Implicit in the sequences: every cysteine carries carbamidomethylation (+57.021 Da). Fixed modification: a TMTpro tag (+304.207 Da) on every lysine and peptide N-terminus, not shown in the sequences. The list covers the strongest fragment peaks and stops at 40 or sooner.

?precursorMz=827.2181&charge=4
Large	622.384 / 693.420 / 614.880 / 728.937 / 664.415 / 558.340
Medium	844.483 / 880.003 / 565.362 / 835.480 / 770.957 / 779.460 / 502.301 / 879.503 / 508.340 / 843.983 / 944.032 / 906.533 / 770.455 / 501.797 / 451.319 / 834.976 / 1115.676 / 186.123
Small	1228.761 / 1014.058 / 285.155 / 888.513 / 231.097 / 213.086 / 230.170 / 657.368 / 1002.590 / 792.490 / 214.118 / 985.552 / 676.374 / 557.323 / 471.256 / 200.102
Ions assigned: 451.319 y1 +K, 508.340 y2 +G, 565.362 y3 +G, 622.384 y4 +G, 693.420 y5 +A, 792.490 y6 +V, 906.533 y7 +N, 1002.590 b6, 501.797 b6 2+, 1115.676 b7 +I, 558.340 b7 2+, 1228.761 b8 +I, 614.880 b8 2+, 664.415 b9 2+ +V, 728.937 b10 2+ +E, 779.460 b11 2+ +T, 843.983 b12 2+ +E, 879.503 b13 2+ +A, 770.455 b11-H2O 2+, 834.976 b12-H2O 2+, 1014.058 b16-NH3 2+, 186.123 int NV-CO, 200.102 int AQ, 213.086 int ET-H2O, 214.118 int NV, 231.097 int ET, 285.155 int GIN, 770.957 b11-H2O 2+ isotope, 835.480 b12-H2O 2+ isotope, 844.483 b12 2+ isotope, 880.003 b13 2+ isotope
Matches: {"RAELVEIIVETEAQTGVSGINVAGGGK": "almost certain"}
Precursor error: -1.7 ppm; Backbone bonds with an ion: 15 of 26; Protein match: Periaxin (PRX, Q9BXM0); Protein positions: 13-39; Residues whose order the peaks leave open: R1-E6, Q14-I20

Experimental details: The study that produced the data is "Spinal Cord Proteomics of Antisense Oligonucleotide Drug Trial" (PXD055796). The sample was taken from Homo sapiens. Conditions of this sample: run type: fraction series; material: spinal cord tissue; extract: high-pH reversed-phase peptide fraction; fraction: 86. The proteins underwent trypsin digestion. Precursors were fragmented using HCD; instrument: Orbitrap Astral.